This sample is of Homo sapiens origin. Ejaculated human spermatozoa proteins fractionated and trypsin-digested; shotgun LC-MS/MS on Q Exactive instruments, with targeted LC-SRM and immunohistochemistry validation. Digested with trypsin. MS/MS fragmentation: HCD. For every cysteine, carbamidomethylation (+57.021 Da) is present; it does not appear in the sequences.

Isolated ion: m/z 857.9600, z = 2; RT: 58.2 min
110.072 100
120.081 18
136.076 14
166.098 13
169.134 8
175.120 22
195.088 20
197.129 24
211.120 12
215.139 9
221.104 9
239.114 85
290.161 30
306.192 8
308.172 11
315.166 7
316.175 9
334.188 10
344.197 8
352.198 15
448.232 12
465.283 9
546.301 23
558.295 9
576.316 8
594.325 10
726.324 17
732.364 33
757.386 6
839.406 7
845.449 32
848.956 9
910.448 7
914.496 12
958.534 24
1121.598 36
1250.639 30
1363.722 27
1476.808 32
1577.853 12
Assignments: 110.07 imm(H), 239.11 b2, 1121.60 y10, 732.36 y7, 845.45 y8, 1476.81 y13, 1250.64 y11, 1363.72 y12, 958.53 y9, 197.13 internal-TL-H2O, 546.30 y5, 175.12 y1, 352.20 b3, 136.08 imm(Y), 1577.85 y14, 211.12 a2, 594.33 b5, 334.19 b3-H2O, 215.14 internal-TL, 848.96 parent-H2O++, 465.28 b4, 221.10 b2-H2O, 576.32 b5-H2O, 315.17 internal-NLS, 757.39 b6
First choice: HTLLEYLLGEGNLSR [firm]
PTMs: none; Theoretical neutral mass: 1713.9050 Da; Precursor error: +0.3 ppm; Cleavages seen: 10 of 14; Order taken from the database: G9-E10, G11-S14